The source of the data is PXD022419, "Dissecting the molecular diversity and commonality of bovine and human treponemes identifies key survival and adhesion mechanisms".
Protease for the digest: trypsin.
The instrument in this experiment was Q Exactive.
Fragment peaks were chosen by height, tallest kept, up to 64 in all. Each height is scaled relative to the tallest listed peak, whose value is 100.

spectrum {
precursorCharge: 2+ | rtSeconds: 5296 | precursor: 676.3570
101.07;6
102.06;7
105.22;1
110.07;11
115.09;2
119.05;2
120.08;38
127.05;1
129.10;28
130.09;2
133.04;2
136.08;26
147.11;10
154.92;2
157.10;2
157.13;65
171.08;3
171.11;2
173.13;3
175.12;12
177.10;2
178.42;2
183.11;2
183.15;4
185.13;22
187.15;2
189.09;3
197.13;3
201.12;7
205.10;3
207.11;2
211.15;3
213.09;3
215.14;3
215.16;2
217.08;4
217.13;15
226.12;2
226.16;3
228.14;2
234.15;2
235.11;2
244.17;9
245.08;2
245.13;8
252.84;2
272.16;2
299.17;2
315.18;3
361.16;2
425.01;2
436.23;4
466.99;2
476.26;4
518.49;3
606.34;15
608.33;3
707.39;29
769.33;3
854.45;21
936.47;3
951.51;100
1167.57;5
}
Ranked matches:
1) AITDPFTGLFNR | 99%
Chemical formula: C62H94N16O18
Calculated monoisotopic mass: 1350.6932 Da
Intensity explained: 67%
Bonds covered: 7 of 11
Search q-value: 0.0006
Protein: diguanylate cyclase (HMPREF9195_00689, A0AA87TFB2)
Location: 162-173
Neutral mass: 1350.699 Da
Annotated peaks:
  120.08 immonium F
  157.13 a2
  171.11 internal-GL
  175.12 y1
  185.13 b2
  187.15 internal-IT-CO
  189.09 internal-TD-CO
  197.13 internal-IT-H2O
  213.09 internal-DP
  215.14 internal-IT
  217.08 internal-TD
  217.13 internal-PF-CO
  245.13 internal-PF
  272.16 internal-TGL
  436.23 y3
  476.26 y8(2+)
  606.34 y5
  707.39 y6
  854.45 y7
  951.51 y8
  1167.57 y10